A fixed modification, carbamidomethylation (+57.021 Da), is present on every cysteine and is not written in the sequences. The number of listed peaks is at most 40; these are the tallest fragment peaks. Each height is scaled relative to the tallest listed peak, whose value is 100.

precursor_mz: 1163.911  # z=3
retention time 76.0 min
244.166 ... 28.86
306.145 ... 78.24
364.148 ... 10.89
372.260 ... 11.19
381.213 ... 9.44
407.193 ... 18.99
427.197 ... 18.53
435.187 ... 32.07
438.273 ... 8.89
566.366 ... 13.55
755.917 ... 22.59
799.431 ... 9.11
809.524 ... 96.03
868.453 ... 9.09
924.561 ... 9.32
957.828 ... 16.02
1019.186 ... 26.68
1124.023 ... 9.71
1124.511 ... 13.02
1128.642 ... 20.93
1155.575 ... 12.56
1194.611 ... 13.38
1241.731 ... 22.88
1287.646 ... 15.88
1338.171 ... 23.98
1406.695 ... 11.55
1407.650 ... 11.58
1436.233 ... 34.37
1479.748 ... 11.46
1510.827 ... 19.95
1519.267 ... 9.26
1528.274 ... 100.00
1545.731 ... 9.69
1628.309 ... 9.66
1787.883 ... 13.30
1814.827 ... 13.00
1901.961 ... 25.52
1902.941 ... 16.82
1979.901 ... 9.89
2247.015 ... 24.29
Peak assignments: {"y2 +PK": 244.166, "y3 +K": 372.260, "y7": 809.524, "y10 +GFD": 1128.642, "y11 +L": 1241.731, "y14 +PGD": 1510.827, "y14(2+)": 755.917, "y15(2+) +S": 799.431, "y22(2+)": 1194.611, "y24(2+) +GE": 1287.646, "y25(2+) +T": 1338.171, "y27(2+) +PV": 1436.233, "y28(2+) +S": 1479.748, "y29(2+) +P": 1528.274, "y31(2+) +AE": 1628.309, "b3 +AYA": 306.145, "b4 +E": 435.187, "b19": 1979.901, "y29-18(2+)": 1519.267, "a4": 407.193, "internal YAE": 364.148, "internal PSPV": 381.213, "internal PLNL": 438.273, "internal PLNLK": 566.366}
Ranked matches:
* AYAEPSPVTGEGGLRDEYSPGDLGFDPLNLKPK: 0.99
Chemical formula: C156H237N39O52
Calculated monoisotopic mass: 3488.7100 Da
Intensity explained: 72%
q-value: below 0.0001
Order taken from the database: A1-Y2, P7-V8, G10-E11, G12-Y18, P20-D22, G24-D26, P27-L30, P32-K33

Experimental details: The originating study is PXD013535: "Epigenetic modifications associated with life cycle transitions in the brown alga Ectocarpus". Species: Ectocarpus siliculosus. Recorded for this sample: strain: Ec32; material: histones from isolated nuclei; extract: acid-extracted histones, SDS-PAGE gel band, protease digest. Proteins were subjected to digestion with trypsin. Fragmentation: HCD; instrument: Q Exactive HF-X.